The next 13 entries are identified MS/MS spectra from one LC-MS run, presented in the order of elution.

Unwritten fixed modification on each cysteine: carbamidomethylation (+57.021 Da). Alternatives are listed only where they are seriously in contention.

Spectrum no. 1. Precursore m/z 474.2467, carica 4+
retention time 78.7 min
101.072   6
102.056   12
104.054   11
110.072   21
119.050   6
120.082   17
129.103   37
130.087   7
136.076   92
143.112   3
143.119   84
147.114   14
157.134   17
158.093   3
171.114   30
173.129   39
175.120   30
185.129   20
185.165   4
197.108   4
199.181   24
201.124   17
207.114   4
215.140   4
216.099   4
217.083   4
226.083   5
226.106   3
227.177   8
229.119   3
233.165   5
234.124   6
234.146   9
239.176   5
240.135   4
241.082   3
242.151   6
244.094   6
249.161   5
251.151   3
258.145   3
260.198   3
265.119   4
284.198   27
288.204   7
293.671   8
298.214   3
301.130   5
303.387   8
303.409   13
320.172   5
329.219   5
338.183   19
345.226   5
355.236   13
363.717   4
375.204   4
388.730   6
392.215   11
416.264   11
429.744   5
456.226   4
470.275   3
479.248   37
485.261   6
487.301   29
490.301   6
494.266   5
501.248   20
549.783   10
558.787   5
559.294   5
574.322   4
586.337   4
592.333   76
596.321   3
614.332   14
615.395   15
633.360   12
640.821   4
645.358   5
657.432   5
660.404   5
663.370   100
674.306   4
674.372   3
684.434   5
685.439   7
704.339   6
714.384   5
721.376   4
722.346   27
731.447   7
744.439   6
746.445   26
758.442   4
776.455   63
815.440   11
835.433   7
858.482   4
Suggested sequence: SLHYLYEENEKAQIR as its M+1 isotope 0.99
Matched intensity: 30%; Bonds covered: 13 of 14; Source protein: NADH dehydrogenase [ubiquinone] 1 beta subcomplex subunit 5, mitochondrial (ND-SGDH, Q9VTU2)
Peak labels: immonium Q at 101.072, immonium E at 102.056, immonium H at 110.072, immonium Y at 136.076, y1-NH3 at 158.093, a2 at 173.129, y1 at 175.120, b2 at 201.124, y2 at 288.204, b3-H2O at 320.172, b3 at 338.183, y6-H2O++ at 363.717, y3 at 416.264, y7++ at 429.744, y4-NH3 at 470.275, y8-H2O++ at 485.261, y4 at 487.301, y8++ at 494.266, b4 at 501.248, y9-H2O++ at 549.783, y9++ at 558.787, a5 at 586.337, b5-H2O at 596.321, b5 at 614.332, y5 at 615.395, y6 at 744.439, y7 at 858.482

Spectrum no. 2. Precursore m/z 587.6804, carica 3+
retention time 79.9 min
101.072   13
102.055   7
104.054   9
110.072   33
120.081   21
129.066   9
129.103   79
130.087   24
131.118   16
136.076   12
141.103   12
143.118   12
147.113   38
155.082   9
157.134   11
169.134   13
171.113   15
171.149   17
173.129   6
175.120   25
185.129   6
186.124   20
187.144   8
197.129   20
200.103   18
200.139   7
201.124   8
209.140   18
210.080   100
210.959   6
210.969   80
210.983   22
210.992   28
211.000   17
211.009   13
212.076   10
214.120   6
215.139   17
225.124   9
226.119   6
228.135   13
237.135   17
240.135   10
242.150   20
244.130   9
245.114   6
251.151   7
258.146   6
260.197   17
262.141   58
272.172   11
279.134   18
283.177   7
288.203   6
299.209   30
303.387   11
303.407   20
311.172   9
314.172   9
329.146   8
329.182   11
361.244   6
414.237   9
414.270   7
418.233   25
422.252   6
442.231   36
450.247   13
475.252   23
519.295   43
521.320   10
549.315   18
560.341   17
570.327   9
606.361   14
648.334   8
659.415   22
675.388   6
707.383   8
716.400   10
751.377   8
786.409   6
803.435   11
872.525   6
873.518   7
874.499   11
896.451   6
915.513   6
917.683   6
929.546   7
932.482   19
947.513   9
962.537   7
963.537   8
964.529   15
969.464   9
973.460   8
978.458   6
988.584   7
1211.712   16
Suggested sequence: GAALHVPGKGNVVAQTLK as its M+1 isotope 0.99
Matched intensity: 23%; Bonds covered: 11 of 17; Source protein: AaRS-interacting multifunctional protein 1 (AIMP1, A1Z7K8)
Peak labels: a2 at 101.072, immonium H at 110.072, b2 at 129.066, y1-H2O at 129.103, y1-NH3 at 130.087, y1 at 147.113, b3 at 200.103, y2 at 260.197, y3 at 361.244, a5 at 422.252, b5 at 450.247, a6 at 521.320, b6 at 549.315, y5 at 560.341, y12++ at 606.361, y6 at 659.415, y8 at 872.525, y9 at 929.546, y12 at 1211.712

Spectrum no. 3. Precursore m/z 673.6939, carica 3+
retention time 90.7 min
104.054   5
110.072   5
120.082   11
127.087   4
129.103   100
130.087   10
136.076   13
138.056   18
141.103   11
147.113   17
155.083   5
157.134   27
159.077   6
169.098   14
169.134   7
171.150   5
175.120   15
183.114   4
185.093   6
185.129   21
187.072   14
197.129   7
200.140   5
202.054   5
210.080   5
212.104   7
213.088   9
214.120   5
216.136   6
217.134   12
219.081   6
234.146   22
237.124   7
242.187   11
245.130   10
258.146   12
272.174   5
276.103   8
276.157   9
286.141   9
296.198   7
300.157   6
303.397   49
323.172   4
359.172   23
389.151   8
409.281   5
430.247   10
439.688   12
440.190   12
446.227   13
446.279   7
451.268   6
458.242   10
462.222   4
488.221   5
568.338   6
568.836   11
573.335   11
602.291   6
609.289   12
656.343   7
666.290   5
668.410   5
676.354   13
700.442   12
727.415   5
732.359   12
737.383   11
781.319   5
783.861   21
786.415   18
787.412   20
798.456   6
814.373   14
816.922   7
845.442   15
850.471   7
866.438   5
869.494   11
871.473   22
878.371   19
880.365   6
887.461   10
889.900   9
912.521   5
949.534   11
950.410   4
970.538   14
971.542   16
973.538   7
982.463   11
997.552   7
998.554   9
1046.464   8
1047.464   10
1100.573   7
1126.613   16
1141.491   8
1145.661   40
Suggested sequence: IADSNESGVPVVIKYPDSK as its M+1 isotope 0.95
Matched intensity: 29%; Bonds covered: 10 of 18; Source protein: Iron-sulfur cluster transfer protein Nubpl (Nubpl, Q9V9M8)
Peak labels: y1-H2O at 129.103, y1-NH3 at 130.087, immonium Y at 136.076, y1 at 147.113, a2 at 157.134, b2 at 185.129, y2-H2O at 216.136, y2 at 234.146, b3 at 300.157, y4 at 446.227, y10++ at 573.335, y5 at 609.289, y6 at 737.383, y7 at 850.471, y8 at 949.534, y10 at 1145.661

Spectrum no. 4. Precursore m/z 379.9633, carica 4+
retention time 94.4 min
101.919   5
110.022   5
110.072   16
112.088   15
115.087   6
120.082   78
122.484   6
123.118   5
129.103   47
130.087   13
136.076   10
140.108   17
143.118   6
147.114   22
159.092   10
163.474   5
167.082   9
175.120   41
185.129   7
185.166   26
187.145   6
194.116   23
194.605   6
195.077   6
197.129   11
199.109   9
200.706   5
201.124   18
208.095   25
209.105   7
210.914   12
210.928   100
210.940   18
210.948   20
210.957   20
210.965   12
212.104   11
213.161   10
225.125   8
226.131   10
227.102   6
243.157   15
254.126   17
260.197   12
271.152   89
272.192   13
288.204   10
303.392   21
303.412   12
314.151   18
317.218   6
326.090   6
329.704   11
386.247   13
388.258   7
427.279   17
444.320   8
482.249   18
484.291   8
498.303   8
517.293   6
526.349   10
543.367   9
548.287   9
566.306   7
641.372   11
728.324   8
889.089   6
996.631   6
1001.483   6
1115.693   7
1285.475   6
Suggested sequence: RNPNFDLDVLRR as its M+2 isotope 0.99
Matched intensity: 33%; Bonds covered: 6 of 11; Source protein: Large ribosomal subunit protein uL29m (mRpL47, Q8T3V6)
Peak labels: immonium R-NH3 at 112.088, immonium F at 120.082, y1 at 175.120, a2 at 243.157, b2-NH3 at 254.126, b2 at 271.152, y4++ at 272.192, y5++ at 329.704, y6++ at 386.247, y3-NH3 at 427.279, b4 at 482.249, int(DVLR) at 484.291, y8++ at 517.293, y4-NH3 at 526.349, y5-NH3 at 641.372

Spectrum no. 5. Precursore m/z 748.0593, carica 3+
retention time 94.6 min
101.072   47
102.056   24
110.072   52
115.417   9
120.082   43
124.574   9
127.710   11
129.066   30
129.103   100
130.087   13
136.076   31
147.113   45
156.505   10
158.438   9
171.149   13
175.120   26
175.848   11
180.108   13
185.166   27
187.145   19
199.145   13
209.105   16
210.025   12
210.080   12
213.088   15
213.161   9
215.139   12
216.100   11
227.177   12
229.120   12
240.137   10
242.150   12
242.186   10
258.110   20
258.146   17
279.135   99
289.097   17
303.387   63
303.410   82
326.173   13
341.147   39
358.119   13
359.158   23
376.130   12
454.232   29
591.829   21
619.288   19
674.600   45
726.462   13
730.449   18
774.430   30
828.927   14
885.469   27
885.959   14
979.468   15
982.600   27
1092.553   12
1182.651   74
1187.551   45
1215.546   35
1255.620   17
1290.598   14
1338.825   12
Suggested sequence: GAETIICQSVPPSRDEILQK as its M+1 isotope 0.90
Matched intensity: 35%; Bonds covered: 7 of 19; Source protein: Glyoxylate reductase/hydroxypyruvate reductase (CCG31673, Q9VII9)
Peak labels: a2 at 101.072, immonium E at 102.056, b2 at 129.066, y1-H2O at 129.103, y1-NH3 at 130.087, y1 at 147.113, b3 at 258.110, y2-NH3 at 258.146, b4-H2O at 341.147, int(CQS-H2O) at 358.119, b4 at 359.158, int(CQS) at 376.130, b5-H2O at 454.232, y10++ at 591.829, y14++ at 828.927, y15++ at 885.469, y10 at 1182.651

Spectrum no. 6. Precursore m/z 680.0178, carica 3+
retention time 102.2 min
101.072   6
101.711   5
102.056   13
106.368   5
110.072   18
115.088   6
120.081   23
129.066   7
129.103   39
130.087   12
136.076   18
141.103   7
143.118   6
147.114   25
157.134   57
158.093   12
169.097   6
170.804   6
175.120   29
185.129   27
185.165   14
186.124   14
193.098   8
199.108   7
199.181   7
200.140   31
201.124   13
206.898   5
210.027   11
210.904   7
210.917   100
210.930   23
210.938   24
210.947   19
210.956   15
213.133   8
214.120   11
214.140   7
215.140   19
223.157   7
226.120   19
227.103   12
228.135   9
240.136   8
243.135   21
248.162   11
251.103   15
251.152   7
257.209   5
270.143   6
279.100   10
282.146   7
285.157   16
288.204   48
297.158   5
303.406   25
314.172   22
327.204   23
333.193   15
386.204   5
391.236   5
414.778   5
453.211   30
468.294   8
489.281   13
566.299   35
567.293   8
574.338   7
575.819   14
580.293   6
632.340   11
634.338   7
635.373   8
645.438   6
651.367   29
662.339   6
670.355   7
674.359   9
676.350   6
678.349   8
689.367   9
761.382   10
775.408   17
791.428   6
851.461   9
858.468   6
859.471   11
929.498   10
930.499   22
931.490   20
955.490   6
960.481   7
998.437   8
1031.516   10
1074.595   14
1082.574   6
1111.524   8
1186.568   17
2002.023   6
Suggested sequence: NLVLDPQAPEAQEAASDIR as its M+1 isotope 0.90
Matched intensity: 20%; Bonds covered: 8 of 18; Source protein: carboxylesterase (clt, Q9W2F4)
Peak labels: immonium Q at 101.072, immonium E at 102.056, y1-NH3 at 158.093, y1 at 175.120, a2 at 200.140, b2 at 228.135, y2 at 288.204, b3 at 327.204, y3-NH3 at 386.204, y6 at 632.340, y7 at 761.382, b8 at 851.461, b9-H2O at 930.499, b9-NH3 at 931.490, y9 at 960.481, y11 at 1186.568

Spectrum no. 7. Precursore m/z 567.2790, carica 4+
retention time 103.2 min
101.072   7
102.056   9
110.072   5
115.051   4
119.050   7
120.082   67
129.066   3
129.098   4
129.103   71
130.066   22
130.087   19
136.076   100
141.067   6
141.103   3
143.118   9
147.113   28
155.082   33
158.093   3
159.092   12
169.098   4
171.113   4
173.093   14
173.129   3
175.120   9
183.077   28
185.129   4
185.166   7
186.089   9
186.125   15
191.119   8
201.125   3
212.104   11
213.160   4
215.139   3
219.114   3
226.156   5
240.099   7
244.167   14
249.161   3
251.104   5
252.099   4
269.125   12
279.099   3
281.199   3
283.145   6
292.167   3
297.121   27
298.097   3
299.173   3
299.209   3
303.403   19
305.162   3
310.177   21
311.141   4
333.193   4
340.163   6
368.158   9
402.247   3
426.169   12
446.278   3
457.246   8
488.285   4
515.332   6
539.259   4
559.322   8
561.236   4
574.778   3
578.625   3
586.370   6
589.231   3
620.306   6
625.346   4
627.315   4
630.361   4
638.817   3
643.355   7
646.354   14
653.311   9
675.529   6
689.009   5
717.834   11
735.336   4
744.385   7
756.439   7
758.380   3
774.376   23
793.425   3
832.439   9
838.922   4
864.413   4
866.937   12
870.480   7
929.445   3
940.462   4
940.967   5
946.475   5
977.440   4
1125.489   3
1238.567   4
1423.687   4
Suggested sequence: EAGGAFGKLEAAREEEYFYK as its M+1 isotope 0.99
Matched intensity: 58%; Bonds covered: 10 of 19
Peak labels: int(AG-CO) at 101.072, a1 at 102.056, int(GG) at 115.051, immonium F at 120.082, int(AG) at 129.066, y1-H2O at 129.103, y1-NH3 at 130.087, immonium Y at 136.076, y1 at 147.113, a2 at 173.093, b2-H2O at 183.077, int(AGG) at 186.089, int(GK) at 186.125, int(AF-CO) at 191.119, int(AF) at 219.114, b3-H2O at 240.099, int(YF-CO) at 283.145, y2-H2O at 292.167, b4-H2O at 297.121, int(GKL) at 299.209, y2 at 310.177, int(YF) at 311.141, int(FGK) at 333.193, b5-H2O at 368.158, int(FGKL) at 446.278, y3 at 457.246, y4 at 620.306, y15+++ at 627.315, y10++ at 653.311, y18+++ at 689.009, y11++ at 717.834, y12++ at 774.376, y14++ at 866.937, y15++ at 940.462, y15++ iso1 at 940.967

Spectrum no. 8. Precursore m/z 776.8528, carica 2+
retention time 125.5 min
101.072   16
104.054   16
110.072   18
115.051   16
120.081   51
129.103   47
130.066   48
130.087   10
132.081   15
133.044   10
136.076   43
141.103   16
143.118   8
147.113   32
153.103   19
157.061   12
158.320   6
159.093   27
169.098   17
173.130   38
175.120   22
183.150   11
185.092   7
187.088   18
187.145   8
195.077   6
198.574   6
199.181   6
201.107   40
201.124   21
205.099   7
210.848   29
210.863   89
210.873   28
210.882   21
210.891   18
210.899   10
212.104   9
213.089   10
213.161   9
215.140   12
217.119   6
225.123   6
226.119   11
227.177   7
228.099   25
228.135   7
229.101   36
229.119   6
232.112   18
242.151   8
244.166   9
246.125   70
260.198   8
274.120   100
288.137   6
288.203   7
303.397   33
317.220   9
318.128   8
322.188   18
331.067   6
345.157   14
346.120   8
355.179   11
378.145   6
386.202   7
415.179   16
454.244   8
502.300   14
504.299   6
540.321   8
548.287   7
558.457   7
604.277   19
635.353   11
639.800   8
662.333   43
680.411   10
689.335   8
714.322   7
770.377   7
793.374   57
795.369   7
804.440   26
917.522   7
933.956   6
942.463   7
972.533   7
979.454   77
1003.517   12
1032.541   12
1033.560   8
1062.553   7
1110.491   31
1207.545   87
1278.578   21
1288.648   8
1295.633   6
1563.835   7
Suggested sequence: SWAPMWMCGQGLK as its M+1 isotope 0.99
Matched intensity: 40%; Bonds covered: 10 of 12
Peak labels: immonium Q at 101.072, immonium M at 104.054, y1-H2O at 129.103, y1-NH3 at 130.087, immonium C(cam) at 133.044, y1 at 147.113, immonium W at 159.093, a2 at 246.125, y2 at 260.198, b2 at 274.120, y3 at 317.220, b3 at 345.157, int(CGQ) at 346.120, int(WAP) at 355.179, int(PMW) at 415.179, y5 at 502.300, y10++ at 604.277, y11++ at 639.800, y6 at 662.333, y7 at 793.374, y8 at 979.454, y9 at 1110.491, y10 at 1207.545, y11 at 1278.578

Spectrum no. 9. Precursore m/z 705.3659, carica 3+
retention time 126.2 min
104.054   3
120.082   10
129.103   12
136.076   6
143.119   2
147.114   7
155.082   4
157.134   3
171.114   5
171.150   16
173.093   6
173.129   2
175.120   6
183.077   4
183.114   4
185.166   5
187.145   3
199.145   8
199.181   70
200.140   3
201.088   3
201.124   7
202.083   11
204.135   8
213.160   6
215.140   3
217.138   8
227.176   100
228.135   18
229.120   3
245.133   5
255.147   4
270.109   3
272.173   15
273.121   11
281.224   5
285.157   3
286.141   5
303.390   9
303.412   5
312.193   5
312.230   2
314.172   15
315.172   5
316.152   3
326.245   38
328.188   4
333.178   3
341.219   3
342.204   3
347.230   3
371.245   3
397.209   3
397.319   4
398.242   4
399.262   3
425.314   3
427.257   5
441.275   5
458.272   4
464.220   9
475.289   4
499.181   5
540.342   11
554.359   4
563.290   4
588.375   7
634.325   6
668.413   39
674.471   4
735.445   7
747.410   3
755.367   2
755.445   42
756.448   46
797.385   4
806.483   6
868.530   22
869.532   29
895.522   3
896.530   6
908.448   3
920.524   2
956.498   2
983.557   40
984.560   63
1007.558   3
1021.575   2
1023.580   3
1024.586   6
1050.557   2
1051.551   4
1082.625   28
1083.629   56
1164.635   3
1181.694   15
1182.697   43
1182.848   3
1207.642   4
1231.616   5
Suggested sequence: EASNDFIKGETNAFIQSIK as its M+2 isotope 0.90
Matched intensity: 8%; Bonds covered: 10 of 18; Source protein: Isoform A of Arginine kinase 1 (Argk1, P48610-2)
Peak labels: immonium F at 120.082, y1-H2O at 129.103, y1 at 147.114, a2 at 173.093, b2-H2O at 183.077, b2 at 201.088, b3-H2O at 270.109, y3 at 347.230, y4 at 475.289, b5-H2O at 499.181, y5 at 588.375, y6 at 735.445, y7 at 806.483, y8 at 920.524, y17++ at 956.498, y9 at 1021.575, y11 at 1207.642

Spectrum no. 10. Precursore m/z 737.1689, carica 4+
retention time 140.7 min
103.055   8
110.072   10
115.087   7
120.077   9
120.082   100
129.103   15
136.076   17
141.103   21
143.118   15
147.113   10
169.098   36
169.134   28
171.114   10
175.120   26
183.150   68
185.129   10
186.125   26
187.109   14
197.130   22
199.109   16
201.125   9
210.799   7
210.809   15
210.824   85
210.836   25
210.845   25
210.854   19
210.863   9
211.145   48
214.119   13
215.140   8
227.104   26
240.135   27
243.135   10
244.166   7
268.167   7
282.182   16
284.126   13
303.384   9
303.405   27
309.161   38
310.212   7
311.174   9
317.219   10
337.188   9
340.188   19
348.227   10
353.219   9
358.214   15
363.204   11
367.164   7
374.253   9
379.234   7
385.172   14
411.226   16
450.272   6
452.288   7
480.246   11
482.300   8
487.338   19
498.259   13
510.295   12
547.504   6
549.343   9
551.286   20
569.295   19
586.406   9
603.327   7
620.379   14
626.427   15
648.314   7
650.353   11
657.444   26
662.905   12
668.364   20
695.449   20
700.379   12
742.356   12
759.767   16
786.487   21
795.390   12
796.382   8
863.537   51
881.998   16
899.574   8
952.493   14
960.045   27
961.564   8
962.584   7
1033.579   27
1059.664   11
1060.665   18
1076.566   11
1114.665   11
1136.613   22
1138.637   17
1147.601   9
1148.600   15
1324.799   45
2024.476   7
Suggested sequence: TGPELAVPLFGVTEAHPLSQLEAVLAKR as its M+2 isotope 0.98
Matched intensity: 34%; Bonds covered: 16 of 27; Source protein: GH19483p (Dmel\CG9581, Q9W5W7)
Peak labels: immonium H at 110.072, immonium F at 120.082, y1 at 175.120, int(AVP) at 268.167, int(GPE) at 284.126, int(VPL) at 310.212, int(PEL) at 340.188, int(PLF) at 358.214, b4-H2O at 367.164, y3 at 374.253, b4 at 385.172, int(PELA) at 411.226, b5-H2O at 480.246, y4 at 487.338, b5 at 498.259, int(PELAV) at 510.295, b6-H2O at 551.286, b6 at 569.295, y5 at 586.406, b7-H2O at 650.353, y6 at 657.444, y12++ at 662.905, b7 at 668.364, y7 at 786.487, y16++ at 881.998, y8 at 899.574, y18++ at 960.045, y19++ at 1033.579, y10 at 1114.665, y21++ at 1138.637, y12 at 1324.799

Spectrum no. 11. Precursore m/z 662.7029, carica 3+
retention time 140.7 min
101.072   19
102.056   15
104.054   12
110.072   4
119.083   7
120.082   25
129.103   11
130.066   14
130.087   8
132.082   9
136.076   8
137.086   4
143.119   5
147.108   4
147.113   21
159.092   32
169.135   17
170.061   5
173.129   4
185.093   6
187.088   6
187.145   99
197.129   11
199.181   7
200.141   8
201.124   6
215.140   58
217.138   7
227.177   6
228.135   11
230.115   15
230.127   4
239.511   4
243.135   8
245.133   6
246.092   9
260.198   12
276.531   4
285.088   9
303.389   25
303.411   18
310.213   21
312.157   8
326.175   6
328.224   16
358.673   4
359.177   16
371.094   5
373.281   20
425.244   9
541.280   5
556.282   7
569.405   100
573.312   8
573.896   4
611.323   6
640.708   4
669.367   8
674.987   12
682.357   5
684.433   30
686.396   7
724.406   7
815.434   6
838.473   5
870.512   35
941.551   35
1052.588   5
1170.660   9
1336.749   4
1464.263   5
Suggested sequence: TLLMNLETQAWDPVLLK as its M+1 isotope 0.99
Matched intensity: 73%; Bonds covered: 12 of 16; Source protein: glycerol kinase (Gk2, Q961K9)
Peak labels: immonium Q at 101.072, immonium E at 102.056, immonium M at 104.054, y1-H2O at 129.103, y1-NH3 at 130.087, y1 at 147.113, immonium W at 159.092, y3++ at 187.145, b2-H2O at 197.129, int(LL-CO) at 199.181, int(NL-CO) at 200.141, b2 at 215.140, int(LM-CO) at 217.138, int(LL) at 227.177, int(NL) at 228.135, int(TQ) at 230.115, int(LE) at 243.135, int(LM) at 245.133, int(MN) at 246.092, y2 at 260.198, b3-H2O at 310.213, int(DPV) at 312.157, b3 at 328.224, int(LMN) at 359.177, y3 at 373.281, int(DPVL) at 425.244, b5-NH3 at 556.282, y5 at 569.405, b5 at 573.312, b6-NH3 at 669.367, y6 at 684.433, b6 at 686.396, b7 at 815.434, y7 at 870.512, y8 at 941.551, y9-NH3 at 1052.588, y10 at 1170.660

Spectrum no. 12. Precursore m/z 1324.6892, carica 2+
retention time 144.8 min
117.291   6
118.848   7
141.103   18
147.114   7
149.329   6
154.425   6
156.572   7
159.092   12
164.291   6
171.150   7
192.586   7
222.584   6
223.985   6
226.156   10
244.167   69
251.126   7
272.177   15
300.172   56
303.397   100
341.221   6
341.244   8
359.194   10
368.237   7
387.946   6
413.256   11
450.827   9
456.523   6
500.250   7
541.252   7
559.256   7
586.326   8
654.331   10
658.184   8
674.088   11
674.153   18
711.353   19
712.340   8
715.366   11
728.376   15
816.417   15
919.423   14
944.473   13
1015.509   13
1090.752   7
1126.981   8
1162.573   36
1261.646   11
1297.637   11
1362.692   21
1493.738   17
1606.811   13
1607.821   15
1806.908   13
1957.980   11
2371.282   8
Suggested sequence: IWISNGGIAEIMTVFAQTEQVDPK as its M+1 isotope 0.98
Matched intensity: 54%; Bonds covered: 17 of 23
Peak labels: y1 at 147.114, immonium W at 159.092, y2-H2O at 226.156, y2 at 244.167, a2 at 272.177, b2 at 300.172, y3 at 359.194, b3 at 413.256, y5 at 586.326, b6-NH3 at 654.331, b7-NH3 at 711.353, y6 at 715.366, b7 at 728.376, y7 at 816.417, y8 at 944.473, y9 at 1015.509, y10 at 1162.573, y11 at 1261.646, y12 at 1362.692, y13 at 1493.738, y14 at 1606.811, y14 iso1 at 1607.821, y16 at 1806.908

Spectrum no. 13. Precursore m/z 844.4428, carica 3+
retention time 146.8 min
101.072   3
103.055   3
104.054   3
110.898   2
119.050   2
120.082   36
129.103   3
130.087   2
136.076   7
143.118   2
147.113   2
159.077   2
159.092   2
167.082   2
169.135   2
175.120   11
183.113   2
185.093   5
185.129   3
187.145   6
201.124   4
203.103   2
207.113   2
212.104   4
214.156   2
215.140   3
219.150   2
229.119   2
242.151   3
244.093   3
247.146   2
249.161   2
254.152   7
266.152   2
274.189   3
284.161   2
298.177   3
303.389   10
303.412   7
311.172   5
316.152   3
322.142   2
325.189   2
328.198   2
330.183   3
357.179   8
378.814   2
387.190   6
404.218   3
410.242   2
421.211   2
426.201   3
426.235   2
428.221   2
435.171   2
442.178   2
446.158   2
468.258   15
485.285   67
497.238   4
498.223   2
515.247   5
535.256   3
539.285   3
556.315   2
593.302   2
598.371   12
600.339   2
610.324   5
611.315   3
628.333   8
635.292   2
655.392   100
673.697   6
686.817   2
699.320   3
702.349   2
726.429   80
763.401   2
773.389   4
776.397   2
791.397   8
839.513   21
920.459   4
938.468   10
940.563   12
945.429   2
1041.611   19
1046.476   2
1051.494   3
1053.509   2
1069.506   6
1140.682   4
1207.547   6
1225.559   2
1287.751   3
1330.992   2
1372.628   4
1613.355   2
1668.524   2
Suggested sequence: ASLDQLYFMSSFVTTLAGIPNVR as its M+1 isotope 0.99
Matched intensity: 83%; Bonds covered: 18 of 22; Source protein: Aminomethyltransferase (Gcst, Q5BII9)
Peak labels: immonium Q at 101.072, immonium M at 104.054, immonium F at 120.082, immonium Y at 136.076, b2 at 159.077, y1 at 175.120, int(SL-H2O) at 183.113, int(TT-H2O) at 185.093, int(LA) at 185.129, int(TL-CO) at 187.145, int(SL) at 201.124, int(TT) at 203.103, int(PN) at 212.104, int(QL-CO) at 214.156, int(TL) at 215.140, int(FV-CO) at 219.150, int(LD) at 229.119, int(QL) at 242.151, int(DQ) at 244.093, int(FV) at 247.146, b3-H2O at 254.152, y2 at 274.189, int(PNV) at 311.172, int(SLD) at 316.152, int(SSF) at 322.142, int(IPN) at 325.189, y6++ at 328.198, int(LDQ) at 357.179, b4 at 387.190, int(SSFV) at 421.211, y4-NH3 at 468.258, y4 at 485.285, b5-H2O at 497.238, b5-NH3 at 498.223, b5 at 515.247, y5 at 598.371, a6 at 600.339, b6-H2O at 610.324, b6 at 628.333, y6 at 655.392, y7 at 726.429, a7 at 763.401, b7-H2O at 773.389, b7 at 791.397, y8 at 839.513, b8-H2O at 920.459, b8 at 938.468, y9 at 940.563, y10 at 1041.611, b9-H2O at 1051.494, b9 at 1069.506, y11 at 1140.682, b11-H2O at 1225.559, y12 at 1287.751, b12-H2O at 1372.628

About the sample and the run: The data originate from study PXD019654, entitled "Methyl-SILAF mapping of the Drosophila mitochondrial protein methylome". Source organism: Drosophila melanogaster. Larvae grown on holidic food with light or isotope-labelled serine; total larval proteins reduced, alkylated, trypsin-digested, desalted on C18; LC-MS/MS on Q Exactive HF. Protease: trypsin. Dissociation method: HCD.